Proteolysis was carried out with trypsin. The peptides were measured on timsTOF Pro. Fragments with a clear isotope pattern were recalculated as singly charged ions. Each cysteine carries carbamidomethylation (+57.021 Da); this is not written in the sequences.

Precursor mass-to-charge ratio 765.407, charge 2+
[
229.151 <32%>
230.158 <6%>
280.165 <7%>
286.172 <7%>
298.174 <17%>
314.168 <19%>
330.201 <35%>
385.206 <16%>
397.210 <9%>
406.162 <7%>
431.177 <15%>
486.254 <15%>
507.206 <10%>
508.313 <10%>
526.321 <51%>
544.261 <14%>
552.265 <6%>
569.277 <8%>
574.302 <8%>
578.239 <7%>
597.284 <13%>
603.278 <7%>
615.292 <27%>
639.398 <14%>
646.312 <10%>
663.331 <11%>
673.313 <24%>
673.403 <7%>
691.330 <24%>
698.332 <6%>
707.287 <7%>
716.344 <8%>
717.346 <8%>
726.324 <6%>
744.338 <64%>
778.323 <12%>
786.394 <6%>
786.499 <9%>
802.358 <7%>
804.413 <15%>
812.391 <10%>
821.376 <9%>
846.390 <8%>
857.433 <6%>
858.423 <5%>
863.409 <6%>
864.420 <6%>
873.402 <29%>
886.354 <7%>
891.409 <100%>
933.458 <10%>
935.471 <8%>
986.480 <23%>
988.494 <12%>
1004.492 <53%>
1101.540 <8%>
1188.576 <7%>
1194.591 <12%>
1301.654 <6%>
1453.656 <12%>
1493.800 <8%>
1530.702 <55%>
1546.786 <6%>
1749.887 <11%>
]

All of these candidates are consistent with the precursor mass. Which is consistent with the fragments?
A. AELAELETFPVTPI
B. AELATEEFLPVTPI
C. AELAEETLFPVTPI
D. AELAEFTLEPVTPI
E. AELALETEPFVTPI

Option B. Ion matches (b and y): 10 for A, 13 for B, 11 for C, 8 for D and 8 for E.

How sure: firm, 99%
Peak assignments: y2 229.151, internal PVT-H2O 280.165, a3 286.172, internal PVT 298.174, b3 314.168, y3 330.201, b4 385.206, internal ATEE 431.177, b5 486.254, internal TEEF 507.206, y5-H2O 508.313, y5 526.321, b6-H2O 597.284, b6 615.292, y6 639.398, a7 716.344, b7-H2O 726.324, b7 744.338, a8 863.409, b8-H2O 873.402, b8 891.409, b9-H2O 986.480, b9 1004.492, b10 1101.540, b12 1301.654